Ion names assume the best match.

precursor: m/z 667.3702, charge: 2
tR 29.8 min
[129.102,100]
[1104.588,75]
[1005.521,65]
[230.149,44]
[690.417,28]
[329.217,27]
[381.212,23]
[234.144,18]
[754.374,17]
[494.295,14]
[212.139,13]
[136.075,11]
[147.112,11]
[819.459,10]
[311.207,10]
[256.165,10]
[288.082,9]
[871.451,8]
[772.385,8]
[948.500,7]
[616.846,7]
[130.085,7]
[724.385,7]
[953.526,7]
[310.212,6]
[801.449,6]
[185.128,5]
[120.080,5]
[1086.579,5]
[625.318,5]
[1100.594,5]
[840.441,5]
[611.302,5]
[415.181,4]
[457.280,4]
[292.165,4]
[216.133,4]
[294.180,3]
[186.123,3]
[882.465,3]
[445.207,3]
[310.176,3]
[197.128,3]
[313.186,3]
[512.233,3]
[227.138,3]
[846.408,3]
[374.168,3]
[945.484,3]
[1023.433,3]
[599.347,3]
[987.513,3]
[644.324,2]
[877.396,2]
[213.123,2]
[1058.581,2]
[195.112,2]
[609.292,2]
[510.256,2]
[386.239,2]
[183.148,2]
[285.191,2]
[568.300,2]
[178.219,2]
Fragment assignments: 147.11 is y1, 234.14 is y2, 381.21 is y3, 494.30 is y4, 690.42 is y6, 819.46 is y7, 948.50 is y8, 1005.52 is y9, 1104.59 is y10, 616.85 is y11++, 230.15 is b2, 329.22 is b3, 386.24 is b4, 644.32 is b6, 840.44 is b8, 953.53 is b9, 1100.59 is b10, 129.10 is y1-H2O, 130.09 is y1-NH3, 216.13 is y2-H2O, 801.45 is y7-H2O, 987.51 is y9-H2O, 1086.58 is y10-H2O, 212.14 is b2-H2O, 213.12 is b2-NH3, 311.21 is b3-H2O, 197.13 is internal PV, 285.19 is internal KVG, 310.21 is internal PVL, 415.18 is internal VGEE, 457.28 is internal PVLF, 120.08 is Imm-F
Best match: TKVGEEPVLFSK
Conf.: 99%
Alternative assignments: -
Formula: C61H100N14O19; Precursor mass error: -2.3 ppm; Intensity explained: 79%; Cleavages seen: 10 of 11; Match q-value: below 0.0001; From protein: Surface antigen (D15) (Fjoh_1900, A5FIP1); Location: 104-115; Protein's organism: Flavobacterium johnsoniae; Order not fixed by the main ion series: P7-V8

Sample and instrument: The sample was obtained from Flavobacterium johnsoniae UW101. Conditions of this sample: strain: UW101; extract: SDS-PAGE gel bands, trypsin digest. Peptides were generated by digestion with trypsin. The instrument was Orbitrap Fusion Lumos.